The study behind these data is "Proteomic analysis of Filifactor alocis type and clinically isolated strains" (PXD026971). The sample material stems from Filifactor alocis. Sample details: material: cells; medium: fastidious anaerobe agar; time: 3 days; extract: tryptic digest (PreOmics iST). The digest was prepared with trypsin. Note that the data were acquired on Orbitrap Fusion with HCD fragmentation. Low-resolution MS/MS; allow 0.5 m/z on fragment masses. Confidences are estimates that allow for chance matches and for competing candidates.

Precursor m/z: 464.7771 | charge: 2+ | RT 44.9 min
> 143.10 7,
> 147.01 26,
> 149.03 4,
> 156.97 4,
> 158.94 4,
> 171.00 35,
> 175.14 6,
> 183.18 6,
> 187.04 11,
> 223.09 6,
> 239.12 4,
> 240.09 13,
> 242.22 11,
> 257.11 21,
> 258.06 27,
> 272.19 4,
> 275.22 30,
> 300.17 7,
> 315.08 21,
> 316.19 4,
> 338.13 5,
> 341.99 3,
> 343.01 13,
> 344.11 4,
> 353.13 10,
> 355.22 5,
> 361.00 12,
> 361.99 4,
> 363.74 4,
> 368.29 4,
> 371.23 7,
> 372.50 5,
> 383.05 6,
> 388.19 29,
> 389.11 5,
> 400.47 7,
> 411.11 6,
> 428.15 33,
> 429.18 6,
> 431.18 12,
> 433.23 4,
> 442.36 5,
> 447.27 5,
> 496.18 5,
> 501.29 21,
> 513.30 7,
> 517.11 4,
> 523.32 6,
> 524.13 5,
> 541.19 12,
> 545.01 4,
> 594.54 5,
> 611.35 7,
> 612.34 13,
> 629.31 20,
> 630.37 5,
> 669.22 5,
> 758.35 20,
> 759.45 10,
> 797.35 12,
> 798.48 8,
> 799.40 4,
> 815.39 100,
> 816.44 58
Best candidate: LGEQLIQK
Assignment confidence: secure, 99%
Chemical formula: C41H73N11O13
Error: +0.8 ppm
Cleavages seen: 7 of 7
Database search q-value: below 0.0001
Taxon: Filifactor alocis
Neutral mass: 927.540 Da
Fragment ions:
- 147.01: y1
- 275.22: y2
- 388.19: y3
- 501.29: y4
- 629.31: y5
- 315.08: y5^2+
- 758.35: y6
- 815.39: y7
- 171.00: b2
- 300.17: b3
- 428.15: b4
- 541.19: b5
- 257.11: y2-18
- 258.06: y2-17
- 611.35: y5-18
- 612.34: y5-17
- 797.35: y7-18
- 411.11: b4-17
- 143.10: a2
- 272.19: a3
- 389.11: y3 M+1
- 429.18: b4 M+1
- 630.37: y5 M+1
- 759.45: y6 M+1
- 816.44: y7 M+1